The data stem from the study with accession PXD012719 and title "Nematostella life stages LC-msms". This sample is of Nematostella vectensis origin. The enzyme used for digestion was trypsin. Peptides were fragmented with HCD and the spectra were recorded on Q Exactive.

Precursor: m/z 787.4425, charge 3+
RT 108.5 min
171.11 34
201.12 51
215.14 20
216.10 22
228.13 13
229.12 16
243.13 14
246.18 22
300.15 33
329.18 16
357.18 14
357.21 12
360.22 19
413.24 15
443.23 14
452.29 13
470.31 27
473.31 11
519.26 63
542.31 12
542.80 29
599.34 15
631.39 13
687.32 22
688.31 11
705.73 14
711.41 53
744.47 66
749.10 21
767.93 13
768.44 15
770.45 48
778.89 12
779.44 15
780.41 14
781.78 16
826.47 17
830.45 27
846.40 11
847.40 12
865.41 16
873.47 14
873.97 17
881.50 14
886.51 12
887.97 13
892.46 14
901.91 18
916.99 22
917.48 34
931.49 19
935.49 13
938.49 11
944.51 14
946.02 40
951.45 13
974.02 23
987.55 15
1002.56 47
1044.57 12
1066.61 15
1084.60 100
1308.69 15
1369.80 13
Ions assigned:
246.18 → y2
360.22 → y3
473.31 → y4
987.55 → y9
1084.60 → y10
542.80 → y10²⁺
1308.69 → y12
767.93 → y14²⁺
881.50 → y16²⁺
946.02 → y17²⁺
1002.56 → y18²⁺
1066.61 → y19²⁺
711.41 → y19³⁺
749.10 → y20³⁺
229.12 → b2
357.21 → b3
599.34 → b5
826.47 → b7
887.97 → b16²⁺
944.51 → b17²⁺
201.12 → a2
357.18 → LEN internal
768.44 → y14²⁺ 13C
Proposed peptide: DLKLENILLSHPTGNELLNVK (99%)
Calculated monoisotopic mass: 2359.3111 Da
Precursor mass error: -2.3 ppm
Share of listed intensity explained: 41%
Cleavages seen: 13 of 20
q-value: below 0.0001
Source protein: non-specific serine/threonine protein kinase (NEMVEDRAFT_v1g106290, A7S6E0)
Protein positions: 149-169
Species: Nematostella vectensis
Measured neutral mass: 2359.306 Da
Residues whose order the peaks leave open: N6-I7, S10-H11, T13-E16, V20-K21